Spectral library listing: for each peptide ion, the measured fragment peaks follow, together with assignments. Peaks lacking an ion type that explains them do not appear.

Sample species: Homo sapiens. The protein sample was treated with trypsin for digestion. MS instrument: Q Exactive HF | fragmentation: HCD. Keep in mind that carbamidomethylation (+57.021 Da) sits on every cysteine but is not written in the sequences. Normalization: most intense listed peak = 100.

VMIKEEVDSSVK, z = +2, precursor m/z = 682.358
129.10 100 y1-H2O
130.09 20 y1-NH3
147.11 44 y1
203.12 49 a2
231.12 65 b2
242.19 16 internal IK
333.21 18 y3
420.24 24 y4
510.77 39 y9++
535.27 11 y5
567.31 32 y10++
632.83 21 y11++
634.34 11 y6
673.36 13 prec-H2O++
763.38 25 y7
874.42 17 y8-H2O
892.43 72 y8
1020.52 58 y9
1133.61 30 y10
Chance of being right: 99%